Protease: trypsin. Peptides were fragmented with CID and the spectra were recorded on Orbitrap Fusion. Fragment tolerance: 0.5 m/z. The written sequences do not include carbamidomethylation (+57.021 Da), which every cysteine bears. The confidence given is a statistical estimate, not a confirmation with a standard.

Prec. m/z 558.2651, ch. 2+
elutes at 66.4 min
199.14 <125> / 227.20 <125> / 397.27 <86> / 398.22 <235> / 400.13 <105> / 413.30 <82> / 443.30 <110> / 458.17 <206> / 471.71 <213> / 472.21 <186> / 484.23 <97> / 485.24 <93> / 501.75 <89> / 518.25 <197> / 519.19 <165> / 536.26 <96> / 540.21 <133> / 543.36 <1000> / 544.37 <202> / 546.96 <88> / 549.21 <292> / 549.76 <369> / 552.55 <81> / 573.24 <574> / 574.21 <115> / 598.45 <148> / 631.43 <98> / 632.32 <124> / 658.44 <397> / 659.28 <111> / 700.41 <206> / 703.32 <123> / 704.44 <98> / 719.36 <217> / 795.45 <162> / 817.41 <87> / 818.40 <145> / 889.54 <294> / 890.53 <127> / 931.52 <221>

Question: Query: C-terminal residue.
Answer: Arginine [R].

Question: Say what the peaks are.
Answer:
543.36,y5
658.44,y6 +D
795.45,y7 +H
398.22,y7(2+)
458.17,b3 +(ac)-MFH
573.24,b4 +D
549.76,precursor-H2O(2+)
544.37,y5 M+1
574.21,b4 M+1
659.28,y6 M+1

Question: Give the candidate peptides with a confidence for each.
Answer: (ac)-MFHDPAVTR
Estimated confidence: 0.98

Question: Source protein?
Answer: arginine--tRNA ligase (AB1Y20_016477, A0AB34IFZ3), residues 1 to 9.

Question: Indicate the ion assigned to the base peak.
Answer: m/z 543.36 is due to y5, that is, the last 5 residues (PAVTR), charge 1+.

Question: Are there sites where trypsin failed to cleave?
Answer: None present.